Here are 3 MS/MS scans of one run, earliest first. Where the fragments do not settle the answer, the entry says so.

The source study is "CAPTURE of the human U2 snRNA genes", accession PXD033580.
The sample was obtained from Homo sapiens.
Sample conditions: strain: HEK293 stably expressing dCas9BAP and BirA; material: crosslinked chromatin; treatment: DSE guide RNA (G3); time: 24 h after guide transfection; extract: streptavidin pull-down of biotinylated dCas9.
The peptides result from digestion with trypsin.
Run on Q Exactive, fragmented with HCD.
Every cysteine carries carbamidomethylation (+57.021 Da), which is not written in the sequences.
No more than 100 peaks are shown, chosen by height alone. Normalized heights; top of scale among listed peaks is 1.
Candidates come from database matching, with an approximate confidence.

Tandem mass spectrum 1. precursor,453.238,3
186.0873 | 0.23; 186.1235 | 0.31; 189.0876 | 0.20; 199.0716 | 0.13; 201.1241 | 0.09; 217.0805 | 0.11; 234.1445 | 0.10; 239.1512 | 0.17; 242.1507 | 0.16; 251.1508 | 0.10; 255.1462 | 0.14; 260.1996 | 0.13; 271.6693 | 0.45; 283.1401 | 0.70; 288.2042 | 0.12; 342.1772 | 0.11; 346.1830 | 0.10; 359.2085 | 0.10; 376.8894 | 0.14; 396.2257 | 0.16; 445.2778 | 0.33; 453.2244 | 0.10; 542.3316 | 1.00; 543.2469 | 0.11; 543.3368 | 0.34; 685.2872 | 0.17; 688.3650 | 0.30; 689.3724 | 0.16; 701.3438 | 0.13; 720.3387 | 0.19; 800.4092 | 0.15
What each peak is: y2 = 260.1996 | y4 = 445.2778 | y5 = 542.3316 | y5++ = 271.6693 | b2 = 242.1507 | b6 = 701.3438 | int(PGQ) = 283.1401 | int(PGQL) = 396.2257 | y5 isotope = 543.3368
Best match: LQKDDTDPGQLK (prob. 0.90)
Modifications: none; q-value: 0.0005; Taxon: Homo sapiens; Precursor neutral mass: 1356.692 Da

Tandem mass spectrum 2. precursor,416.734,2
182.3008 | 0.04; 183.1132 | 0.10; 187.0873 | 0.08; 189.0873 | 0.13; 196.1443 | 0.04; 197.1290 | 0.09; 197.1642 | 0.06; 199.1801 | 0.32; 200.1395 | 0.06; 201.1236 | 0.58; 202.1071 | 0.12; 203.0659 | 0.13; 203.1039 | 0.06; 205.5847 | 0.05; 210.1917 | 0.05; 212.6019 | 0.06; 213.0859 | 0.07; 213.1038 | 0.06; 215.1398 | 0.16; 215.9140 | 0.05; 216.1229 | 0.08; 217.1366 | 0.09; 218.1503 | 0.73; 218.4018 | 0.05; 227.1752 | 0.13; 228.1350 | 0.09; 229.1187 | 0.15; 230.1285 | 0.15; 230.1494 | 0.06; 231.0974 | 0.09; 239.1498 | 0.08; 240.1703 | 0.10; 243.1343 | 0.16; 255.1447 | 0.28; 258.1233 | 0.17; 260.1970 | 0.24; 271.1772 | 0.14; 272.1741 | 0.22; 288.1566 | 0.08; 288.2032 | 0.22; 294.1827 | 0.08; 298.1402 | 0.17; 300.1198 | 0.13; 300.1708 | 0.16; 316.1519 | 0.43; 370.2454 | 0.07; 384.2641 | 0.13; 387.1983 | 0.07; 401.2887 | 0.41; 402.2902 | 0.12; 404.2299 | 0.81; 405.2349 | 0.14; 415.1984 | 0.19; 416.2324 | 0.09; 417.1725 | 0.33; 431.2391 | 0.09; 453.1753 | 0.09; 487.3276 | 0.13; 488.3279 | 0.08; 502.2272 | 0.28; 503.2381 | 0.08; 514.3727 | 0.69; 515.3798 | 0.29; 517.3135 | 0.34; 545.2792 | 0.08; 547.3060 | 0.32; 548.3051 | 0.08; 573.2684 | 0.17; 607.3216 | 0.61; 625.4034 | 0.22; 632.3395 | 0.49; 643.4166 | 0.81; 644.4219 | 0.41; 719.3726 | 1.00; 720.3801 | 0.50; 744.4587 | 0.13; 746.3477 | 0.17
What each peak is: y2 = 218.1503 | y3 = 404.2299 | y4 = 517.3135 | y5 = 632.3395 | y6 = 719.3726 | b2 = 201.1236 | b3 = 316.1519 | y2-H2O = 200.1395 | b2-H2O = 183.1132 | b3-H2O = 298.1402 | a3 = 288.1566 | int(DIW) = 415.1984 | int(SDIW) = 502.2272 | y3 isotope = 405.2349 | y6 isotope = 720.3801
Best match: LSDIWAK (prob. 0.80)
Precursor neutral mass: 831.453 Da

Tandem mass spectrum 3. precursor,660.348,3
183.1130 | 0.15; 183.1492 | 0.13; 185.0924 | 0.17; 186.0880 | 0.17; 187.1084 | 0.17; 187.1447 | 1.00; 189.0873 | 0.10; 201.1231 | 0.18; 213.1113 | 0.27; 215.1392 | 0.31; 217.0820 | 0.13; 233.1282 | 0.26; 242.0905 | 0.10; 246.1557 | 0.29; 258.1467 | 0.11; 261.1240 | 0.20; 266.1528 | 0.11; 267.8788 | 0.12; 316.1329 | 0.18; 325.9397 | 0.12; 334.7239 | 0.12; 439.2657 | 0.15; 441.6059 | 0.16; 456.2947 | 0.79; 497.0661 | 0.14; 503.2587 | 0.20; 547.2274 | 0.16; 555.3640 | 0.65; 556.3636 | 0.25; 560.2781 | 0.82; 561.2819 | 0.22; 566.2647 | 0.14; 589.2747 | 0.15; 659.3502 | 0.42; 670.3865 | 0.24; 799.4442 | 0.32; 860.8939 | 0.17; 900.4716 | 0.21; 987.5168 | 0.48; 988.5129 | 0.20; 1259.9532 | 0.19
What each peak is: y2 = 246.1557 | y4 = 456.2947 | y5 = 555.3640 | y6 = 670.3865 | y7 = 799.4442 | y8 = 900.4716 | y9 = 987.5168 | b2 = 215.1392 | y4-NH3 = 439.2657 | a2 = 187.1447 | int(LS-H2O) = 183.1130 | int(ST) = 189.0873 | int(LS) = 201.1231 | int(PY-CO) = 233.1282 | int(PY) = 261.1240 | y5 isotope = 556.3636 | y9 isotope = 988.5129
Best match: TLTTMAPYLSTEDVPLAR (prob. 0.90)
Modifications: none; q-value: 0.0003; Taxon: Homo sapiens; Precursor neutral mass: 1978.022 Da